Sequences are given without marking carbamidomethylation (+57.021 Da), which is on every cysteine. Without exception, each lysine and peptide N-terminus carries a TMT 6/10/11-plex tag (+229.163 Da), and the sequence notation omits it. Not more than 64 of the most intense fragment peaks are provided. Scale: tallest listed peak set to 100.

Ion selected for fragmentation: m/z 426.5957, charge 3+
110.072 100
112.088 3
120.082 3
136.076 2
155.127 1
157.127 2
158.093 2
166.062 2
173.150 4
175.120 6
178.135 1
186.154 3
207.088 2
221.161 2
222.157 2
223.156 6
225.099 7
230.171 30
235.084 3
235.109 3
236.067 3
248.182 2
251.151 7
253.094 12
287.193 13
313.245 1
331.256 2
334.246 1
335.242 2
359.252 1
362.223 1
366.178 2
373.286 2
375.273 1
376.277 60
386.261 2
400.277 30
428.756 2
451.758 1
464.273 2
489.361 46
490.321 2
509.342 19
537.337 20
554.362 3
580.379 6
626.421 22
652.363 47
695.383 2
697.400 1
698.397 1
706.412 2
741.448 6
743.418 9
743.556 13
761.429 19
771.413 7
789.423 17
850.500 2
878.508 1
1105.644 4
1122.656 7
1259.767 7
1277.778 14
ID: GLHDHLK (99%)
Modified residues: only the fixed ones
Formula: C52[13C]8H98N14[15N]2O14
Monoisotopic mass: 1276.7658 Da
Error: -0.4 ppm
Protein: ATP synthase subunit alpha (atpA, Q0K5M5)
Precursor neutral mass: 1276.765 Da
Order taken from the database: none
Annotation: 110.07 immonium H; 223.16 LH-CO internal; 225.10 HD-CO internal; 230.17 cleaved tag; 251.15 LH internal; 253.09 HD internal; 287.19 b1; 359.25 y1-NH3; 362.22 y4-H2O^2; 366.18 LHD internal; 376.28 y1; 400.28 b2; 451.76 b6^2; 489.36 y2; 509.34 a3; 537.34 b3; 626.42 y3; 652.36 b4; 741.45 y4; 761.43 a5; 771.41 b5-H2O; 789.42 b5; 878.51 y5; 1277.78 precursor

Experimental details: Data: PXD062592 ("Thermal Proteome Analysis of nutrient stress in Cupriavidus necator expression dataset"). Sample organism: Cupriavidus necator H16. Sample details: strain: H16; material: cells. Digested with trypsin. Measured on Q Exactive. The software merged each recognised isotope cluster into one peak at charge 1.